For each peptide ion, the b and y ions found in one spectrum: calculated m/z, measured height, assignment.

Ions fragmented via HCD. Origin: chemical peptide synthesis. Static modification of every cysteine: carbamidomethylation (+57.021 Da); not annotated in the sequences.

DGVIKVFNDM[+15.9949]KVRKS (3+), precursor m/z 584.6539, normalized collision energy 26
BEGIN PEAKS
(106.05 3) <y1>
(173.06 9) <b2>
(234.14 4) <y2>
(272.12 74) <b3>
(309.21 6) <y5²⁺>
(382.73 100) <y6²⁺>
(385.21 17) <b4>
(390.25 9) <y3>
(440.24 10) <y7²⁺>
(489.31 19) <y4>
(494.76 3) <b9²⁺>
(497.26 6) <y8²⁺>
(570.80 29) <y9²⁺>
(612.37 10) <b6>
(617.41 13) <y5>
(620.33 64) <y10²⁺>
(681.86 3) <b12²⁺>
(684.38 88) <y11²⁺>
(740.92 100) <y12²⁺>
(759.44 3) <b7>
(759.91 3) <b13²⁺>
(764.44 3) <y6>
(790.45 4) <y13²⁺>
(873.48 3) <b8>
(879.47 3) <y7>
(988.51 23) <b9>
END PEAKS

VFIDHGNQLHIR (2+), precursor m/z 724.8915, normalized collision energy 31
BEGIN PEAKS
(175.12 32) <y1>
(247.14 68) <b2>
(288.20 16) <y2>
(360.23 4) <b3>
(419.24 2) <y7²⁺>
(425.26 27) <y3>
(475.26 7) <b4>
(487.77 91) <y8²⁺>
(538.35 16) <y4>
(545.28 36) <y9²⁺>
(581.29 3) <b10²⁺>
(601.82 41) <y10²⁺>
(612.31 12) <b5>
(666.40 10) <y5>
(669.34 5) <b6>
(675.36 32) <y11²⁺>
(780.45 20) <y6>
(783.38 3) <b7>
(837.47 100) <y7>
(911.44 6) <b8>
(974.53 47) <y8>
(1024.52 6) <b9>
(1089.55 49) <y9>
(1161.58 6) <b10>
(1202.64 19) <y10>
(1274.66 3) <b11>
(1349.71 1) <y11>
END PEAKS

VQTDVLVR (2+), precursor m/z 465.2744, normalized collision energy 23
BEGIN PEAKS
(175.12 4) <y1>
(228.13 38) <b2>
(274.19 16) <y2>
(329.18 4) <b3>
(387.27 6) <y3>
(415.74 11) <y7²⁺>
(486.34 5) <y4>
(601.37 13) <y5>
(702.41 100) <y6>
(830.47 7) <y7>
END PEAKS

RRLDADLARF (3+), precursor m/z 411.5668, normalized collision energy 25
BEGIN PEAKS
(157.11 2) <b2²⁺>
(166.09 6) <y1>
(253.66 2) <y4²⁺>
(271.16 100) <b4²⁺>
(306.68 3) <b5²⁺>
(322.19 2) <y2>
(364.20 45) <b6²⁺>
(393.22 13) <y3>
(420.74 8) <b7²⁺>
(456.26 9) <b8²⁺>
(506.31 22) <y4>
(621.34 6) <y5>
(692.37 22) <y6>
END PEAKS

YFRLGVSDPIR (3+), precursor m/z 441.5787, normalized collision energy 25
BEGIN PEAKS
(175.12 7) <y1>
(193.13 22) <y3²⁺>
(250.65 3) <y4²⁺>
(288.20 4) <y2>
(294.16 4) <y5²⁺>
(311.14 2) <b2>
(319.18 5) <b5²⁺>
(368.71 4) <b6²⁺>
(385.26 100) <y3>
(412.23 3) <b7²⁺>
(467.24 5) <b3>
(469.74 5) <b8²⁺>
(500.28 19) <y4>
(506.80 15) <y9²⁺>
(580.32 41) <b4>
(587.31 47) <y5>
(637.35 29) <b5>
(736.41 20) <b6>
(743.40 2) <y7>
(823.45 3) <b7>
(938.47 7) <b8>
END PEAKS

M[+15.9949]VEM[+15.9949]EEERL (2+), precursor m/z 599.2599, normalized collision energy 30
BEGIN PEAKS
(132.10 11) <y1>
(247.11 44) <b2>
(288.20 19) <y2>
(376.15 31) <b3>
(417.25 17) <y3>
(533.71 11) <b8²⁺>
(546.29 26) <y4>
(675.33 38) <y5>
(822.37 45) <y6>
(951.41 100) <y7>
(1050.48 17) <y8>
END PEAKS

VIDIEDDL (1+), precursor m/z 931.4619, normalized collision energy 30
BEGIN PEAKS
(132.10 3) <y1>
(213.16 21) <b2>
(247.13 5) <y2>
(328.19 100) <b3>
(362.16 2) <y3>
(441.27 9) <b4>
(491.20 4) <y4>
(570.31 4) <b5>
(604.28 2) <y5>
(685.34 2) <b6>
(800.37 2) <b7>
END PEAKS

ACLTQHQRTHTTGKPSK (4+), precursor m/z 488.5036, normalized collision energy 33
BEGIN PEAKS
(147.11 24) <y1>
(232.08 67) <b2>
(234.14 22) <y2>
(331.20 65) <y3>
(359.71 8) <y7²⁺>
(459.92 13) <y12³⁺>
(502.60 5) <y13³⁺>
(516.31 14) <y5>
(536.29 78) <y14³⁺>
(556.81 12) <y10²⁺>
(573.98 100) <y15³⁺>
(617.36 21) <y6>
(620.84 22) <y11²⁺>
(627.32 53) <y16³⁺>
(689.37 48) <y12²⁺>
(718.41 19) <y7>
(753.40 22) <y13²⁺>
(803.92 28) <y14²⁺>
(956.52 5) <y9>
END PEAKS

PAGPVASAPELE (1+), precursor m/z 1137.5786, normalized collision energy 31
BEGIN PEAKS
(169.10 7) <b2>
(226.12 26) <b3>
(261.14 8) <y2>
(323.17 10) <b4>
(422.24 76) <b5>
(487.24 65) <y4>
(493.28 100) <b6>
(558.28 15) <y5>
(580.31 43) <b7>
(651.35 93) <b8>
(877.44 12) <b10>
(969.49 11) <y10>
(990.53 21) <b11>
END PEAKS

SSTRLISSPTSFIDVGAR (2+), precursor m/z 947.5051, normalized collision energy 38
BEGIN PEAKS
(175.12 27) <y1>
(303.18 6) <y3>
(402.25 100) <y4>
(432.22 14) <b4>
(517.27 5) <y5>
(545.30 3) <b5>
(658.39 5) <b6>
(745.42 3) <b7>
(832.45 10) <b8>
(864.46 3) <y8>
(1062.56 17) <y10>
(1149.59 6) <y11>
(1236.62 24) <y12>
(1264.65 6) <b12>
(1349.71 11) <y13>
(1462.79 8) <y14>
(1492.76 24) <b14>
END PEAKS

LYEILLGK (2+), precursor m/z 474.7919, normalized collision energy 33
BEGIN PEAKS
(147.11 58) <y1>
(204.13 77) <y2>
(277.15 26) <b2>
(317.22 100) <y3>
(406.20 99) <b3>
(430.30 59) <y4>
(519.28 28) <b4>
(543.39 19) <y5>
(632.37 9) <b5>
(672.43 30) <y6>
(835.49 73) <y7>
END PEAKS

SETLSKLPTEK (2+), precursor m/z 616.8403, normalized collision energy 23
BEGIN PEAKS
(147.11 15) <y1>
(217.08 28) <b2>
(276.16 6) <y2>
(318.13 36) <b3>
(377.20 3) <y3>
(401.74 4) <y7²⁺>
(431.21 8) <b4>
(458.28 9) <y8²⁺>
(474.26 47) <y4>
(508.80 100) <y9²⁺>
(518.25 9) <b5>
(573.32 8) <y10²⁺>
(587.34 28) <y5>
(646.34 9) <b6>
(715.43 24) <y6>
(759.42 30) <b7>
(802.47 60) <y7>
(915.55 22) <y8>
(957.53 5) <b9>
(1016.60 26) <y9>
(1086.57 11) <b10>
END PEAKS

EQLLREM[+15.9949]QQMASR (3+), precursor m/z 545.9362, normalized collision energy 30
BEGIN PEAKS
(175.12 10) <y1>
(258.11 15) <b2>
(262.15 8) <y2>
(296.65 1) <y5²⁺>
(333.19 29) <y3>
(371.19 1) <b3>
(434.19 1) <y7²⁺>
(464.23 58) <y4>
(576.77 60) <y9²⁺>
(592.29 31) <y5>
(633.31 77) <y10²⁺>
(689.85 100) <y11²⁺>
(720.35 16) <y6>
(753.88 4) <y12²⁺>
(867.38 1) <y7>
(916.46 2) <b7>
END PEAKS